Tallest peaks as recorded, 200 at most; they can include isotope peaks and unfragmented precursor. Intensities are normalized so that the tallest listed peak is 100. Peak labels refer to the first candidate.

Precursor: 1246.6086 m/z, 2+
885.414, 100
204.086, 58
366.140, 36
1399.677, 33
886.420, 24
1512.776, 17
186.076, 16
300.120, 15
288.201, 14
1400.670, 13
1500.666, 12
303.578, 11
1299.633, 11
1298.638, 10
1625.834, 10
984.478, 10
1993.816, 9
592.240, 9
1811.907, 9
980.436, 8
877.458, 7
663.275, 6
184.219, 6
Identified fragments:
885.414 y7
984.478 y8 +V
1298.638 y11 +SNL
1399.677 y12 +T
1512.776 y13 +I
1625.834 y14 +L
1811.907 y16 +DA
980.436 b9
663.275 b6-H2O
592.240 int(PMYEA)
886.420 y7 isotope
1299.633 y11 isotope
1400.670 y12 isotope
Leading candidate: TSNSQYDALITSNLVPMYEAFK
ID confidence: very likely
Lower-ranked matches: none
Elemental formula: C111H170N26O37S; Theoretical neutral mass: 2491.1941 Da; Intensity explained: 59%; Bond coverage: 7 of 21; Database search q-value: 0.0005; Protein match: Ectonucleotide pyrophosphatase/phosphodiesterase family member 3 (ENPP3, P15396); Species: Bos taurus; Neutral mass: 2491.203 Da; Residues the ladder does not order: T1-Y6, D7-A8, S12-L14, P16-K22

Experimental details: Organism of origin: Bos taurus. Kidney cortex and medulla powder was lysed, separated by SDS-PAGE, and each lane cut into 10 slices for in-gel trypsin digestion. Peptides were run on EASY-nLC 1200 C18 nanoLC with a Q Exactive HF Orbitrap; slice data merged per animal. Sample conditions: strain: German Holstein; material: kidney cortex and medulla; medium: total mixed ration, 15% crude protein. Enzyme used for proteolysis: trypsin. Instrument: Q Exactive HF.